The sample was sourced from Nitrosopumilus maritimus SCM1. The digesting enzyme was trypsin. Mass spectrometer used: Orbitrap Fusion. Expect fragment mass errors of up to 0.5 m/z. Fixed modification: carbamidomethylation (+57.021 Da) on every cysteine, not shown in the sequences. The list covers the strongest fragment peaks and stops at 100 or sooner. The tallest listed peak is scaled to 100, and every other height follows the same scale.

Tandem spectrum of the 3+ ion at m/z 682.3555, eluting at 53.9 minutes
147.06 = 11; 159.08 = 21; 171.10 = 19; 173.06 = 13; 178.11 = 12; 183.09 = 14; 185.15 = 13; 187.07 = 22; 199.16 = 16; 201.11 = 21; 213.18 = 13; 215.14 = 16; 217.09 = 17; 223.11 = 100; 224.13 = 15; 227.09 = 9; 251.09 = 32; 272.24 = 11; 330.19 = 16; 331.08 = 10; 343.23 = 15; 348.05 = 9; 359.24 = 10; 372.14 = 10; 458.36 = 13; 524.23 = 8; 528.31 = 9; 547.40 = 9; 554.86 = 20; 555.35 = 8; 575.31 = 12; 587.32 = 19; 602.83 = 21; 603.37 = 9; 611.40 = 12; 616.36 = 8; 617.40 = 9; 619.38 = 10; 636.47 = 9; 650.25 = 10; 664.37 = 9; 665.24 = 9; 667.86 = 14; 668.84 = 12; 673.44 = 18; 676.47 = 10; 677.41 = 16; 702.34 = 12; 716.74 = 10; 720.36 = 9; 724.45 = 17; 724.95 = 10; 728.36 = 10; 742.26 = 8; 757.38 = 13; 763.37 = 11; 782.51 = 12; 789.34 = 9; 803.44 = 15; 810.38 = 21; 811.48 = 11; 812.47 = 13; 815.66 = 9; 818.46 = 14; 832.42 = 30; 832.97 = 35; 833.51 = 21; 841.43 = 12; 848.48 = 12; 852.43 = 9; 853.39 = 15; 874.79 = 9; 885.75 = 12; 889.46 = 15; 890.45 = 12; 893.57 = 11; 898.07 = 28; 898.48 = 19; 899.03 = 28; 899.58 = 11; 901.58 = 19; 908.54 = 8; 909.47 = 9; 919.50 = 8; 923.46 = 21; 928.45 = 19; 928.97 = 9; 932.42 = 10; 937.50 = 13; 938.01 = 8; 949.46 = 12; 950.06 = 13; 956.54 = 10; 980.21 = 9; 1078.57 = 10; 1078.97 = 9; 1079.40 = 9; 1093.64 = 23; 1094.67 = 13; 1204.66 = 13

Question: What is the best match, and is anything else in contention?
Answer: SYMTDLLQGLIHNGQNIK
Confidence: confident
Competing matches: none

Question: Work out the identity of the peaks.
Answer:
223.11	a2
251.09	b2
832.42	y15^2+
898.07	y16^2+
1093.64	y10
923.46	y8
810.38	y7
673.44	y6
724.45	y13^2+
667.86	y12^2+
1094.67	y10 iso1
950.06	b17^2+
611.40	y11^2+
893.57	b16^2+
147.06	y1
811.48	y7 iso1
547.40	y10^2+

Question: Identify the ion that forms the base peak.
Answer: That peak, m/z 223.11, is a2: the first 2 residues (SY), charge 1+, minus CO.